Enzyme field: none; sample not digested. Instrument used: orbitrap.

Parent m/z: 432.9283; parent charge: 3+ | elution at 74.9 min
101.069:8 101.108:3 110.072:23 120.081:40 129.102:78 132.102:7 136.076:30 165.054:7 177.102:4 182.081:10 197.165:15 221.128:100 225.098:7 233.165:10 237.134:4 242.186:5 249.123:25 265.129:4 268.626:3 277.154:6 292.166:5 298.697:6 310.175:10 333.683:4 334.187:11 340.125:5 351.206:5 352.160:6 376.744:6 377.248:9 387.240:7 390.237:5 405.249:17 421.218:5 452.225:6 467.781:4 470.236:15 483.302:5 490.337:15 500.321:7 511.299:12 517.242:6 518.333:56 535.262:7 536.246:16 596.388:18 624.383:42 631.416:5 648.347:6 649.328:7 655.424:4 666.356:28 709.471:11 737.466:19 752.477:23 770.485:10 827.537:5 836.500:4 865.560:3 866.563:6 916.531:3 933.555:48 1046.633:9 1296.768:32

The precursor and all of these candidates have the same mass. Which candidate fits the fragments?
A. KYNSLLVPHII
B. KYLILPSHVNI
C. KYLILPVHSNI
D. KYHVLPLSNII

C. In terms of matched b and y ions, the counts are 2 for A, 7 for B, 9 for C and 2 for D.

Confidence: almost certain, 99%
Ions assigned:
101.108,a1
110.072,imm H
132.102,y1
136.076,imm Y
292.166,b2
333.683,y6++
334.187,internal PVH
387.240,b3-H2O
390.237,internal YLI
405.249,b3
421.218,internal PVHS
452.225,y4-H2O
470.236,y4
490.337,a4
500.321,b4-H2O
518.333,b4
535.262,internal PVHSN
631.416,b5
648.347,y6-H2O
649.328,y6-NH3
666.356,y6
827.537,b7
1296.768,precursor